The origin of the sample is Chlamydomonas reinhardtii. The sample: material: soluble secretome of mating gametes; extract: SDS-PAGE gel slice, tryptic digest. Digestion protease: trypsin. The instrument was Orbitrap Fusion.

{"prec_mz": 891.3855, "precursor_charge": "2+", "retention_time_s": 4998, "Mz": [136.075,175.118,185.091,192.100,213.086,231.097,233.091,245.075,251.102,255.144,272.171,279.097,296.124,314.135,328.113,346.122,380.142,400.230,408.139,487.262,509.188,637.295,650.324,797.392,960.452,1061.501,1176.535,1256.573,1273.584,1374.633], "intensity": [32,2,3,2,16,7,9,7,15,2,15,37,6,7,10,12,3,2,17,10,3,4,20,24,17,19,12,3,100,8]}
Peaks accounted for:
ion	m/z
y1 +R	175.118
y2 +P	272.171
y3 +Q	400.230
y4 +S	487.262
y5 +Y	650.324
y6 +F	797.392
y7 +Y	960.452
y8 +T	1061.501
y9 +D	1176.535
y10 +P	1273.584
y10++	637.295
y11 +T	1374.633
b2 +YD	279.097
b3 +E	408.139
b4 +T	509.188
y2-NH3	255.144
a2	251.102
a3	380.142
int(PD-CO)	185.091
int(PD)	213.086
int(ET)	231.097
int(DE)	245.075
int(TPD-H2O)	296.124
int(TPD)	314.135
int(DET-H2O)	328.113
int(DET)	346.122
immonium Y	136.075
Potential peptides:
* YDETPDTYFYSQPR, probability 99%
Mods: none; Molecular formula: C81H108N18O28; Calculated mass: 1780.7580 Da; Error: -0.9 ppm; Measured neutral mass: 1780.756 Da; Residues the ladder does not order: Y1-D2